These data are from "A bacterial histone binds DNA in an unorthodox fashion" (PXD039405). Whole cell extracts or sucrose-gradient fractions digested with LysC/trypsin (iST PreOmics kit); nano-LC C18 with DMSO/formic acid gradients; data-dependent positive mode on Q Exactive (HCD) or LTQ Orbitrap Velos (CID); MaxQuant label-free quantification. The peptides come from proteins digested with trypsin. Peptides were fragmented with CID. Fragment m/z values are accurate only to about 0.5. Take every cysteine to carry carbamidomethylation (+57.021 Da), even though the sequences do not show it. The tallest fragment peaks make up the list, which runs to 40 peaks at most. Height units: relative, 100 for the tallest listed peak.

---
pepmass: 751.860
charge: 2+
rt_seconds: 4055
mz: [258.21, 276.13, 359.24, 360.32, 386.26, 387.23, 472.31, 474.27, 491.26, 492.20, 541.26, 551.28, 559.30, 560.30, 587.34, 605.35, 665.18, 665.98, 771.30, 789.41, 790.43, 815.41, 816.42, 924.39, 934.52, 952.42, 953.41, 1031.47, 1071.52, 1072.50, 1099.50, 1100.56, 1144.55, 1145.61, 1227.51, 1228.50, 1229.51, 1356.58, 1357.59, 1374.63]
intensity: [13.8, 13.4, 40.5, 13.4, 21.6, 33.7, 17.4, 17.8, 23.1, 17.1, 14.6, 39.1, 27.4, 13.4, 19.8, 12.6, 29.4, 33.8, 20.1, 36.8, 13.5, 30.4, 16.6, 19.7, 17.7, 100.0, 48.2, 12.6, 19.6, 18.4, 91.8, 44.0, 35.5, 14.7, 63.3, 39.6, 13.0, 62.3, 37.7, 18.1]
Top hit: RSDLSETYFQEK, firm, 99%
Elemental formula: C65H99N17O24
Explained intensity: 81%
Organism: Bdellovibrio bacteriovorus
Neutral mass: 1501.705 Da
Stretches of unproven order: R1-D3
Marked peaks: b8 952.42, b9 1099.50, b10 1227.51, b11 1356.58, b8 isotope 953.41, b9 isotope 1100.56, b3 359.24, b10 isotope 1228.50, y4 551.28, b11 isotope 1357.59, b7 789.41, y9 1144.55, y3-17 387.23, y6 815.41, b5 559.30, y3-18 or b7-18(2+) 386.26, b7-18 771.30, a9 1071.52, b8-18 934.52, b4 472.31, y6 isotope 816.42, y9 isotope 1145.61, b5-18 541.26, y2-18 258.21, b7 isotope 790.43, y2 276.13, b3 isotope 360.32, b5 isotope 560.30, y8 1031.47